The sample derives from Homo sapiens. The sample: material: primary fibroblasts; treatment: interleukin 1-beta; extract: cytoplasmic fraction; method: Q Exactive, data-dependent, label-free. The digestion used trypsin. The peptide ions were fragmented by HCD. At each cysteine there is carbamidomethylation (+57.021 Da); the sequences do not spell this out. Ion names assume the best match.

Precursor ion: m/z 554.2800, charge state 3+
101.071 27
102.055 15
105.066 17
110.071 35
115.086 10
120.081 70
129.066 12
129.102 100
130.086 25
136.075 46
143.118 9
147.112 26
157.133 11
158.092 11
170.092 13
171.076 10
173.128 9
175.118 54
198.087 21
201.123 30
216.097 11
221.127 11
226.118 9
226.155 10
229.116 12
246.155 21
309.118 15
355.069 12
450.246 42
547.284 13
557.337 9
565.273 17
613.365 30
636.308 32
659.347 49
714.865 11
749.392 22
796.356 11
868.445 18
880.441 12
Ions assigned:
y1 +R: 175.118
y3 +FQ: 450.246
y4 +D: 565.273
y5 +A: 636.308
y6 +L: 749.392
y11++: 659.347
b2 +QS: 216.097
y1-NH3: 158.092
y12-NH3++: 714.865
b2-H2O: 198.087
b7-NH3: 796.356
a1: 101.071
internal EV-CO: 201.123
internal QP: 226.118
internal EV: 229.116
imm E: 102.055
imm F: 120.081
Best candidate: QSQPSREVLADFQR
Reliability: fairly high
Chemical formula: C70H113N23O24; Calculated mass: 1659.8329 Da; Protein match: Cartilage-associated protein (CRTAP, O75718); Neutral mass: 1659.818 Da; Order not shown by the fragments: Q1-S2, P4-V8, F12-Q13